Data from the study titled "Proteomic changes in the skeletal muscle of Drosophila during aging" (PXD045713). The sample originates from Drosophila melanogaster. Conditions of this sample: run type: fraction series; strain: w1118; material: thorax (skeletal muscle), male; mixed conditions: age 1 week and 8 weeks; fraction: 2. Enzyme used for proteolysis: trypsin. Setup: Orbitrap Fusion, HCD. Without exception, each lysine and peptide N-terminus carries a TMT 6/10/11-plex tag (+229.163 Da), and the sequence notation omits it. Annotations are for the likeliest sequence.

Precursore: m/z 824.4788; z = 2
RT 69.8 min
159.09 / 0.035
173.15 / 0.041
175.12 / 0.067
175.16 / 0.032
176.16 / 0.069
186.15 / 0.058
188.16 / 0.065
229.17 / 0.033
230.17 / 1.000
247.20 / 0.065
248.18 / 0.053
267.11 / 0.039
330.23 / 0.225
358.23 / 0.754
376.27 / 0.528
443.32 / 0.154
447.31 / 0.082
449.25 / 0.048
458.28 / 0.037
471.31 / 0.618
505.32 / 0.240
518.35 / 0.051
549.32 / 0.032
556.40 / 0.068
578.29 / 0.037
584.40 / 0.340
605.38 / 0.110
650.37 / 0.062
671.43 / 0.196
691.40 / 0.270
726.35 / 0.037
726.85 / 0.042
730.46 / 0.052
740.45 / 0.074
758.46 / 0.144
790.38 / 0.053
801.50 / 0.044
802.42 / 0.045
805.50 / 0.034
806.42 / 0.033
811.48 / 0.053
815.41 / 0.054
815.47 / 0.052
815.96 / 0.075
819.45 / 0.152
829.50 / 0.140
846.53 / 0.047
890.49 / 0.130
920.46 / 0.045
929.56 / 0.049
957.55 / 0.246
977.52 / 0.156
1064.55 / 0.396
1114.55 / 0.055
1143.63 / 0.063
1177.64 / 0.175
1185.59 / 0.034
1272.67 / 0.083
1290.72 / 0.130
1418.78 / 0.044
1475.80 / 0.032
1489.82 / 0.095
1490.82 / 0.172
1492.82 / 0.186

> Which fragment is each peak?
- 376.27: y1+ +K
- 505.32: y2+ +E
- 691.40: y3+ +W
- 819.45: y4+ +Q
- 890.49: y5+ +A
- 977.52: y6+ +S
- 1064.55: y7+ +S
- 1177.64: y8+ +I
- 1290.72: y9+ +L
- 358.23: b1+ +Q
- 471.31: b2+ +L
- 584.40: b3+ +I
- 671.43: b4+ +S
- 758.46: b5+ +S
- 829.50: b6+ +A
- 957.55: b7+ +Q
- 1143.63: b8+ +W
- 1272.67: b9+ +E
- 802.42: y4-NH3+
- 740.45: b5-H2O+
- 811.48: b6-H2O+
- 330.23: a1+
- 443.32: a2+
- 556.40: a3+
- 730.46: a5+
- 801.50: a6+
- 929.56: a7+
- 815.47: parent-H2O++
- 815.96: parent-NH3++
- 159.09: imm W
- 230.17: whole tag

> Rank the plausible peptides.
QLISSAQWEK
Match confidence: near certain

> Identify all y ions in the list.
y1, y2, y3, y4, y5, y6, y7, y8 and y9.